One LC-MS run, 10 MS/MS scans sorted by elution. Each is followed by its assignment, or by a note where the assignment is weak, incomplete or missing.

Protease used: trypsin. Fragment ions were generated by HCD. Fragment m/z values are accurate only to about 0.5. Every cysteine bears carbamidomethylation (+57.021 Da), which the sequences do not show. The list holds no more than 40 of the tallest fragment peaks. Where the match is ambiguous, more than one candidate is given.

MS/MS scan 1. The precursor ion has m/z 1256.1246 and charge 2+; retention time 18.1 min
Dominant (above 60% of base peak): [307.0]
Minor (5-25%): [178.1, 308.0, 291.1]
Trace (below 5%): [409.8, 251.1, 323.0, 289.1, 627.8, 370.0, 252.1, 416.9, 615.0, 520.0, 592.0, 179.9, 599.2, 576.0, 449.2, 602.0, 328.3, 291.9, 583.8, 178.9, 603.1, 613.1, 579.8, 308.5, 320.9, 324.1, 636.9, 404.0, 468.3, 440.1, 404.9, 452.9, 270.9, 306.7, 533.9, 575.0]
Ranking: no confident match

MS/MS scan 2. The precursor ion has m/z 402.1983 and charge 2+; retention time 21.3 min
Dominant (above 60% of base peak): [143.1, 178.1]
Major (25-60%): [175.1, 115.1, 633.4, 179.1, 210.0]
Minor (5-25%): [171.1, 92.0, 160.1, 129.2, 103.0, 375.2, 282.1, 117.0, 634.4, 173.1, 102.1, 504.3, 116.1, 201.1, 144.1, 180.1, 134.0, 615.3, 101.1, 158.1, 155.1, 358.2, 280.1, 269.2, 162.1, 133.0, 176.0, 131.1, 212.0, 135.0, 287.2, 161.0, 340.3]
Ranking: {"AVEEAER": "strong"}
Intensity explained: 39%
Ions assigned: 143.1 a2, 158.1 y1-NH3, 171.1 b2, 175.1 y1, 282.1 b3-H2O, 287.2 y2-NH3, 358.2 y3-NH3, 375.2 y3, 504.3 y4, 615.3 y5-H2O, 633.4 y5, 634.4 y5 M+1

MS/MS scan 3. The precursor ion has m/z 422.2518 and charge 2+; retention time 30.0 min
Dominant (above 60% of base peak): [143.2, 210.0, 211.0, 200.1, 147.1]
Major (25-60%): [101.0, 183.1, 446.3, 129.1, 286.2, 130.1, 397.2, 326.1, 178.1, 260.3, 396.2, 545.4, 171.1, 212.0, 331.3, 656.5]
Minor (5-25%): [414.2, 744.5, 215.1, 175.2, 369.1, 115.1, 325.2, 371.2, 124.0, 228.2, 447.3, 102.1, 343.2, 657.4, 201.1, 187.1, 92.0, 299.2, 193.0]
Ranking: {"VAQVDALK": "very strong"}
Intensity explained: 32%
Ions assigned: 129.1 y1-H2O, 143.2 a2, 147.1 y1, 171.1 b2, 260.3 y2, 299.2 b3, 331.3 y3, 446.3 y4, 447.3 y4 M+1, 545.4 y5, 744.5 y7

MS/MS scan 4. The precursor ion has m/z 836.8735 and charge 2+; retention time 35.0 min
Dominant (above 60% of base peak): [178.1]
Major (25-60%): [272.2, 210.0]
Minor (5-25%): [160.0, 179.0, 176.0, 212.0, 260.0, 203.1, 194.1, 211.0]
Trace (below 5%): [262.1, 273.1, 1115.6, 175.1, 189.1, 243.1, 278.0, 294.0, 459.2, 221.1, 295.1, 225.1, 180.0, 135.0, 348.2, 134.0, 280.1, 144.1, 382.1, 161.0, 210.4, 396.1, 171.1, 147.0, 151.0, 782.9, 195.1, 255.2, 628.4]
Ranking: {"DTNQVDQEDQLDPR": "strong"}
Intensity explained: 18%
Ions assigned: 175.1 y1, 189.1 a2, 255.2 y2-NH3, 272.2 y2, 459.2 b4, 628.4 y5, 1115.6 y9

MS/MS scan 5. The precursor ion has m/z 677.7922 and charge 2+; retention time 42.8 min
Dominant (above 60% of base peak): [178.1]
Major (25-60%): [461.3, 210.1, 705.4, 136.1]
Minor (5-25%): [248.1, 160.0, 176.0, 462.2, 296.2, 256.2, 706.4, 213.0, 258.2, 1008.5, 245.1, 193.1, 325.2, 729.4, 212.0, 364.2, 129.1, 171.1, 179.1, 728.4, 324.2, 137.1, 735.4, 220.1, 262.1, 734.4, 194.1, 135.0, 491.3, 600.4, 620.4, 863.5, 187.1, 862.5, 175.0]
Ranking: {"SCVSTDPFPCGK": "strong"}
Intensity explained: 31%
Ions assigned: 129.1 y1-H2O, 187.1 y2-NH3, 220.1 a2, 248.1 b2, 364.2 y3, 461.3 y4, 462.2 y4 M+1, 705.4 y6, 706.4 y6 M+1, 729.4 b7-H2O, 1008.5 y9

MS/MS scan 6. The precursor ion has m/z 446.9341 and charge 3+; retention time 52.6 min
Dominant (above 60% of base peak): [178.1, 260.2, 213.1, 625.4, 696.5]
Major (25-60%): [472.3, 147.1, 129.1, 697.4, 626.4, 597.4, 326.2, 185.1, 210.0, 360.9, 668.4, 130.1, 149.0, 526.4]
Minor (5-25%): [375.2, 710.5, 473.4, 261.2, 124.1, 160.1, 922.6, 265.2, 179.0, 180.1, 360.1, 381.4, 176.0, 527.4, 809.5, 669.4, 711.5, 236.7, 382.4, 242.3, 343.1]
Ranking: {"EETIPVIISPLK": "very weak"}
Ions assigned: 129.1 y1-H2O, 147.1 y1, 242.3 y2-H2O, 260.2 y2, 326.2 b6-H2O²⁺, 360.1 b3

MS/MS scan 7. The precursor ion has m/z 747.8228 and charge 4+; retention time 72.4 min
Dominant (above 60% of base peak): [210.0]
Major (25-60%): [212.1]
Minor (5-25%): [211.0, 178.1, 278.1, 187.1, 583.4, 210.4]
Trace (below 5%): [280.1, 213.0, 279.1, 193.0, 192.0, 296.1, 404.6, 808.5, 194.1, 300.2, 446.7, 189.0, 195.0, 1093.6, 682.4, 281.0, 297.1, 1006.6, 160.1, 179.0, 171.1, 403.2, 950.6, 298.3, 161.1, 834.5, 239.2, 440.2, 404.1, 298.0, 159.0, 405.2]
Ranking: {"STELCAGDLAGGTDSCQGDSGGPLVCFEK": "strong"}
Intensity explained: 20%
Ions assigned: 189.0 b2, 212.1 y3²⁺, 300.2 b3-H2O, 446.7 y7²⁺, 583.4 y4, 682.4 y5, 1093.6 y10

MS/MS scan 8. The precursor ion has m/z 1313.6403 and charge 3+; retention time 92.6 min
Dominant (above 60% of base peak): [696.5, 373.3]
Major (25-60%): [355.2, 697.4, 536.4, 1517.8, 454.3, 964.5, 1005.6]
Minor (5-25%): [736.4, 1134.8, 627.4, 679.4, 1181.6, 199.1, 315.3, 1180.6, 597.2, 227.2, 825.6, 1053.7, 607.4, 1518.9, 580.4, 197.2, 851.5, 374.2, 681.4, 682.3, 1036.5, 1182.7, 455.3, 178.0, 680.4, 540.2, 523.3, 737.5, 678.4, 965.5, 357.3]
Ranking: {"KNPSGLVPVLETSQGQLICESAITCEYLDEAYPEK": "strong"}
Intensity explained: 62%
Ions assigned: 355.2 y3-H2O, 373.3 y3, 374.2 y3 M+1, 536.4 y4, 580.4 b6-NH3, 607.4 y5, 678.4 b7-H2O, 679.4 b7-NH3, 696.5 b7, 697.4 b7 M+1, 736.4 y6, 737.5 y6 M+1, 851.5 y7, 964.5 y8, 965.5 y8 M+1, 1005.6 b10, 1134.8 b11, 1517.8 y12, 1518.9 y12 M+1

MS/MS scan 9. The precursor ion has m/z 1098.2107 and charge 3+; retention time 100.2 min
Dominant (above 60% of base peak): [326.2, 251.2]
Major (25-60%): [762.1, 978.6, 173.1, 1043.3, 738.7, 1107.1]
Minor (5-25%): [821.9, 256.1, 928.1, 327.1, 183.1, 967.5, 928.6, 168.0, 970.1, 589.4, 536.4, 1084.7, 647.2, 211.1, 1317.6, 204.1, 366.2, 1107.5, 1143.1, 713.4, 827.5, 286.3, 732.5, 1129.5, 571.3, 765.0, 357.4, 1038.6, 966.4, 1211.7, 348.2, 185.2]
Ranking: no confident match

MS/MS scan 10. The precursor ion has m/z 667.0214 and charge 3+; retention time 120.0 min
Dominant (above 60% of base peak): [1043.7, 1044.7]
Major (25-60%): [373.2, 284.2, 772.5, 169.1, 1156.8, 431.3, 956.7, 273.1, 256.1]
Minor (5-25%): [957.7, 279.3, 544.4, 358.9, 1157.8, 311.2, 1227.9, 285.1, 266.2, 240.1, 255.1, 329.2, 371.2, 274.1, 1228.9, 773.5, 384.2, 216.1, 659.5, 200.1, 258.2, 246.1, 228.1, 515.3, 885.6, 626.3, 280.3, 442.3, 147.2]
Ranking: {"(+42.01)-SGSQLEQAISALIDLFHK": "very strong"}
Intensity explained: 50%
Ions assigned: 147.2 y1, 284.2 y2, 431.3 y3, 515.3 b5, 544.4 y4, 626.3 b6-H2O, 659.5 y5, 772.5 y6 or b7, 885.6 y7, 956.7 y8, 1043.7 y9, 1044.7 y9 M+1, 1156.8 y10, 1157.8 y10 M+1, 1227.9 y11, 1228.9 y11 M+1